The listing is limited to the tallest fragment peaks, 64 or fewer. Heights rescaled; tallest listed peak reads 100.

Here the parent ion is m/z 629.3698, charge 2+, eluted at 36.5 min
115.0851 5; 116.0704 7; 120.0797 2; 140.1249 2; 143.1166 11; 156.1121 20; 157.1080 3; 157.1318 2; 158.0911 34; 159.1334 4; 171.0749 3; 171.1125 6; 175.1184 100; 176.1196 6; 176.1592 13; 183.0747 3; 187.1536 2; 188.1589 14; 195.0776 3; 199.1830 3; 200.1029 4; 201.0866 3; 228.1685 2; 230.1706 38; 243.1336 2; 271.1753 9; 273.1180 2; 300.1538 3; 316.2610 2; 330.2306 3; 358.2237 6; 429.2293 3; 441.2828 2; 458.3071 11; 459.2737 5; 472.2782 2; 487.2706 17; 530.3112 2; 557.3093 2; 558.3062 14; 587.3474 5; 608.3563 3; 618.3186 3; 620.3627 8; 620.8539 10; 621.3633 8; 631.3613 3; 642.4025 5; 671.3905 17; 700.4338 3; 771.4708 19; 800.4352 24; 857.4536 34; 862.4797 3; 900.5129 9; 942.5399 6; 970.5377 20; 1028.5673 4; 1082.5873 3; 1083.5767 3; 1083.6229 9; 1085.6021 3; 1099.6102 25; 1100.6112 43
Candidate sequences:
  [+229.1629]-QEALEGILR (prob. 99%)
Chemical formula: C52[13C]4H97N14[15N]O17
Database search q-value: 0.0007
Neutral mass: 1256.725 Da
Order taken from the database: none
Ion assignments: [(143.1166, "GI-CO internal"), (157.1080, "y1-H2O"), (158.0911, "y1-NH3"), (171.1125, "GI internal"), (175.1184, "y1"), (176.1196, "y1 iso1"), (183.0747, "EA-H2O internal"), (201.0866, "EA internal"), (230.1706, "whole tag"), (243.1336, "LE internal"), (271.1753, "y2-NH3"), (300.1538, "LEG internal"), (330.2306, "a1"), (358.2237, "b1"), (441.2828, "y4-NH3"), (458.3071, "y4"), (459.2737, "a2"), (487.2706, "b2"), (530.3112, "a3"), (558.3062, "b3"), (587.3474, "y5"), (620.3627, "prec-H2O 2+"), (620.8539, "prec-NH3 2+"), (671.3905, "b4"), (700.4338, "y6"), (771.4708, "y7"), (800.4352, "b5"), (857.4536, "b6"), (900.5129, "y8"), (942.5399, "a7"), (970.5377, "b7"), (1083.6229, "b8")]

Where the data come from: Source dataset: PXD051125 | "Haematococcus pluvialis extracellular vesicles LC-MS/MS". The study profiles the proteins of extracellular vesicles isolated from the culture medium of the microalga Haematococcus pluvialis at three growth stages (green vegetative motile, green nonmotile, red nonmotile cyst), grown under high light and sodium acetate stress. Two biological replicates per stage were TMT-labelled, pooled, and fractionated by HPLC before LC-MS/MS. Experimental condition: organism: Haematococcus pluvialis; material: extracellular vesicles from culture medium; treatment: high light (350 µmol/m2/s) and sodium acetate (45 mM) stress; extract: exosome protein extraction kit, tryptic peptides; method: TMT labelling, HPLC fractionation, LC-MS/MS. The digestion used trypsin.